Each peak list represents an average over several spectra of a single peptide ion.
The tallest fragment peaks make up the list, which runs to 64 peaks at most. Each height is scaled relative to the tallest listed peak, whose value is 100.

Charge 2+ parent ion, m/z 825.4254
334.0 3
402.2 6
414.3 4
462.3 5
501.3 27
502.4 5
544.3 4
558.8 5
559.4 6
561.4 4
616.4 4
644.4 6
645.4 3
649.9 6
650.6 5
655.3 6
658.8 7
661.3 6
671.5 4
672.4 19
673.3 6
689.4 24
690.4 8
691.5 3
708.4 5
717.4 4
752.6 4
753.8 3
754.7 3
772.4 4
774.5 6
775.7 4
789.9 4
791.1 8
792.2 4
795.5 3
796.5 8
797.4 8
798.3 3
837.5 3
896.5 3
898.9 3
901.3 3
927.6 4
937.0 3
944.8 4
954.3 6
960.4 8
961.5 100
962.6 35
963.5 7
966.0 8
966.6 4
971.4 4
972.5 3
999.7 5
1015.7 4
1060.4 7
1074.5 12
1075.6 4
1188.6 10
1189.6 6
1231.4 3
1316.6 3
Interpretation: WFQNLFPTDVVQR
Match probability: 99%
PTMs: none
Backbone bonds with an ion: 8 of 12
Source protein: Putative alanine aminotransferase (alt1, Q10334)
Protein's organism: Schizosaccharomyces pombe
Order not shown by the fragments: W1-F2, F6-P7, V11-R13
Assigned peaks:
402.2  y3
462.3  b3
501.3  y4
502.4  y4 13C
616.4  y5
658.8  y11++
661.3  a5
672.4  b5-NH3
673.3  b5-NH3 13C
689.4  b5
690.4  b5 13C
717.4  y6
796.5  y7-H2O
961.5  y8
962.6  y8 13C
1074.5  y9
1075.6  y9 13C
1188.6  y10
1189.6  y10 13C
1316.6  y11

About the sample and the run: The sample was prepared from Schizosaccharomyces pombe. Ions fragmented via CID. Fragment tolerance: 0.5 m/z.